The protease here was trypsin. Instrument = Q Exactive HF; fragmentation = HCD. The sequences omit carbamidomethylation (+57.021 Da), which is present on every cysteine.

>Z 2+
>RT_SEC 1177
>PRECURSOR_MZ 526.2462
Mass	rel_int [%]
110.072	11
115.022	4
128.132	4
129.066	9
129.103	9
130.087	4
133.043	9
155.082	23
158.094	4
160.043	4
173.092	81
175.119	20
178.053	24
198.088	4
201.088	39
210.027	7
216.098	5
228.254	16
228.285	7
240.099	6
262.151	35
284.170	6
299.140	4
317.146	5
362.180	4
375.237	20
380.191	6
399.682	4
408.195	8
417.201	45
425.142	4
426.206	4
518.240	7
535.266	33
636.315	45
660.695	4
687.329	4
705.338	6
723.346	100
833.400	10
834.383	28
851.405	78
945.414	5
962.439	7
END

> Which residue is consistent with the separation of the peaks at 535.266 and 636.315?
With a residue mass of 101.048, threonine (T) matches the gap of 101.049.

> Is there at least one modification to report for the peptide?
No reportable modification.

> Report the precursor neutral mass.
Taking the proton mass 1.00728 off the m/z and then multiplying by 2 gives 1050.478 Da.

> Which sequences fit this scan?
AEQSTCISR [99%]

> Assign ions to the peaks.
| m/z | ion |
|---|---|
| 133.043 | imm. C(cam) |
| 158.094 | y1-NH3 |
| 173.092 | a2 |
| 175.119 | y1 |
| 198.088 | int. QS-H2O |
| 201.088 | b2 |
| 216.098 | int. QS |
| 262.151 | y2 |
| 317.146 | int. QST |
| 362.180 | y6 2+ |
| 375.237 | y3 |
| 417.201 | y7-H2O 2+ |
| 426.206 | y7 2+ |
| 518.240 | y4-NH3 |
| 535.266 | y4 |
| 636.315 | y5 |
| 705.338 | y6-H2O |
| 723.346 | y6 |
| 833.400 | y7-H2O |
| 834.383 | y7-NH3 |
| 851.405 | y7 |
| 962.439 | y8-H2O |

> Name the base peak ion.
It is y6 at m/z 723.346: the last 6 residues (STCISR), charge 1+.

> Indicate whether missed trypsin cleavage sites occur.
No.

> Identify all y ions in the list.
y1, y2, y3, y4, y5, y6 and y7.